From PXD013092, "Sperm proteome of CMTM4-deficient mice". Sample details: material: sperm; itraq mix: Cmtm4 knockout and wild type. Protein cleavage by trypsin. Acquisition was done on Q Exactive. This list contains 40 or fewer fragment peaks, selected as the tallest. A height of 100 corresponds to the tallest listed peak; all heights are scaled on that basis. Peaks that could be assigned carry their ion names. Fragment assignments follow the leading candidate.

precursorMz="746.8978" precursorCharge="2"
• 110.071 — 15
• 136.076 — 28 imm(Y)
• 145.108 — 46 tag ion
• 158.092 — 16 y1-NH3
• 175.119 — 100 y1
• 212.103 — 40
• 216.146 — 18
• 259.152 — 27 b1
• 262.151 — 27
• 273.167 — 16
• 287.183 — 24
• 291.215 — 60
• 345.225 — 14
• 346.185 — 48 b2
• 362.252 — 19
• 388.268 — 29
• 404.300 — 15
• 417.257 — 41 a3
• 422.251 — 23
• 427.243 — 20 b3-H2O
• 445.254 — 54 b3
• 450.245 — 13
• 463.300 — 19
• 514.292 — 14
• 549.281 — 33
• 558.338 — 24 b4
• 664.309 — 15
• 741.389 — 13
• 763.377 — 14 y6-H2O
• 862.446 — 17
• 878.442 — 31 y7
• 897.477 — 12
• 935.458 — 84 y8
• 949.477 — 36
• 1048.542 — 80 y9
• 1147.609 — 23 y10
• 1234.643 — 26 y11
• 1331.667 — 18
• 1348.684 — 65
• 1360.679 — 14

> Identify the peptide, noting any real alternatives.
[iTRAQ4plex]-NSVLGPLYSQDR (99%)

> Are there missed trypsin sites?
No missed cleavages.